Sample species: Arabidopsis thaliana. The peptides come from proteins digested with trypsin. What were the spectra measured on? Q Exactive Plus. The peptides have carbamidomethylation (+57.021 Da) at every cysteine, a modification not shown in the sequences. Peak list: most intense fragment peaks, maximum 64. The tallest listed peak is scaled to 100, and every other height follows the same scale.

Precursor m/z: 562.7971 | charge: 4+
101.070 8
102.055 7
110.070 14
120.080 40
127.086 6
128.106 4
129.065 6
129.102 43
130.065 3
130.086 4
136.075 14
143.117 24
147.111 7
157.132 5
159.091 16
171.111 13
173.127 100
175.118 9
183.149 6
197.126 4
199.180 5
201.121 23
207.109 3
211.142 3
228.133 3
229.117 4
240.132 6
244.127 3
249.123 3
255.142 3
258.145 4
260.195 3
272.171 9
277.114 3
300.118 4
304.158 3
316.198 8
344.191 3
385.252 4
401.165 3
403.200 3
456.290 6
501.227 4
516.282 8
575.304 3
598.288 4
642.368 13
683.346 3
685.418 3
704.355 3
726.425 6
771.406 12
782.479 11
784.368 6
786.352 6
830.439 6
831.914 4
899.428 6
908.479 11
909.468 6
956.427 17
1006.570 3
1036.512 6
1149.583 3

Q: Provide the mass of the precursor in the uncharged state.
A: 2247.159 Da = 4 × (m/z − 1.00728).

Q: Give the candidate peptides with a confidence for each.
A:
* SLGAEKDGLDIIQHEWALPR, probability 0.99

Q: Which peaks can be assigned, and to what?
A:
ion	m/z
imm Q	101.070
imm E	102.055
imm H	110.070
int(GA)	129.065
int(LG-CO)	143.117
imm W	159.091
int(LG)	171.111
a2	173.127
y1	175.118
int(LP-CO)	183.149
b2	201.121
int(LP)	211.142
int(LD)	229.117
b3-H2O	240.132
int(KD)	244.127
y2-NH3	255.142
b3	258.145
y2	272.171
y3	385.252
int(DGLD)	401.165
y4	456.290
y9++	575.304
b16+++	598.288
y5	642.368
y18+++	683.346
y6	771.406
y14++	831.914
y7	908.479
y8	1036.512